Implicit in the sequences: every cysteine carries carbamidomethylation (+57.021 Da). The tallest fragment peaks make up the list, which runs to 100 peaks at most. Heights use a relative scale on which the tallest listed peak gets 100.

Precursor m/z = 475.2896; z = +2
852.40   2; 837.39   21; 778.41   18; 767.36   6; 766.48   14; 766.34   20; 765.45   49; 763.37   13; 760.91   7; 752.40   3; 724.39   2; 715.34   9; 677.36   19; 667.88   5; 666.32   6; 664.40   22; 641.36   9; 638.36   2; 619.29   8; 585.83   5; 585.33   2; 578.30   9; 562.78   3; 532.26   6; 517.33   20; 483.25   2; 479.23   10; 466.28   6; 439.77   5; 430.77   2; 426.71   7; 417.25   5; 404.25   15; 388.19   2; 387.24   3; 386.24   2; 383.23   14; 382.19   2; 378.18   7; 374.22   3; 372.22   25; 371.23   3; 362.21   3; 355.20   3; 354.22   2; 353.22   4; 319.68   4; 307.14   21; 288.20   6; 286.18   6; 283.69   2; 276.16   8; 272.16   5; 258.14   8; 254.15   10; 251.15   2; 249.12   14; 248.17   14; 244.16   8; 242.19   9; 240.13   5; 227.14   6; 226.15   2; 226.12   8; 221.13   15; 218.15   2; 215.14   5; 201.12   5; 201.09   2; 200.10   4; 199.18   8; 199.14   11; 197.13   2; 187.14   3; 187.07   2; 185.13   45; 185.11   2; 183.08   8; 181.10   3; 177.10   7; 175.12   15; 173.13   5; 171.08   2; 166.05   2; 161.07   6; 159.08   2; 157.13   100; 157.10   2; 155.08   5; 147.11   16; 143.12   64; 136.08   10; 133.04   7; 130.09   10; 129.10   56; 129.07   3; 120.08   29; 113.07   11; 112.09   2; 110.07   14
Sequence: ALTFIKEK
P(correct): 99%
Other possibilities: none
Calculated mass: 948.5644 Da | Error: +0.2 ppm | Share of listed intensity explained: 41% | Bond coverage: 7 of 7 | Species: Homo sapiens | Order taken from the database: none
Ion assignments: Imm-F 120.08; y1-H2O+ 129.10; y1-NH3+ 130.09; y1+ 147.11; a2+ 157.13; b2+ 185.13; y2-H2O+ 258.14; y2+ 276.16; b3+ 286.18; int IKE-H2O 353.22; int LTF 362.21; int IKE 371.23; y6-H2O++ 374.22; y6++ 383.23; y3-H2O+ 386.24; y3+ 404.25; y7-H2O++ 430.77; y7++ 439.77; prec-H2O++ 466.28; y4+ 517.33; y5+ 664.40; y6+ 765.45

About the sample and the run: Source species: Homo sapiens. Sample conditions: strain: LN308 glioblastoma cell line; material: conditioned medium (secretome); medium: serum-free DMEM; extract: ethanol-precipitated proteins, tryptic digest. For digestion, trypsin was used. MS2 spectra: HCD, acquired on Q Exactive.